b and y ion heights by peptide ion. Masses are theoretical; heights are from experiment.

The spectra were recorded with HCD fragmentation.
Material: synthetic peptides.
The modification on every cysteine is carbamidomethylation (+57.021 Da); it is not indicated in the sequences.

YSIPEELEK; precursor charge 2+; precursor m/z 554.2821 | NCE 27
147.1128 1 y1
251.1026 18 b2
276.1554 1 y2
364.1867 1 b3
372.6924 11 y6(2+)
389.2395 2 y3
429.2344 9 y7(2+)
518.2820 3 y4
647.3246 2 y5
719.3246 1 b6
744.3774 100 y6
832.4087 1 b7
857.4615 13 y7
944.4935 11 y8

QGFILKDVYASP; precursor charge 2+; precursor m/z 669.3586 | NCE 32
116.0706 100 y1
186.0873 7 b2
203.1026 64 y2
333.1557 23 b3
446.2398 8 b4
559.3239 6 b5
687.4188 2 b6
779.3934 2 y7
802.4457 3 b7
892.4775 2 y8
901.5142 11 b8
1005.5615 1 y9
1064.5775 4 b9
1135.6146 5 b10
1222.6466 4 b11

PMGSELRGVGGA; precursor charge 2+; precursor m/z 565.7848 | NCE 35
147.0764 5 y2
204.0979 4 y3
229.1005 12 b2
386.1945 3 b7(2+)
516.2889 5 y6
521.2609 3 b11(2+)
629.3729 17 y7
758.4155 7 y8
845.4476 12 y9
902.4690 100 y10
927.4717 5 b9
1033.5095 65 y11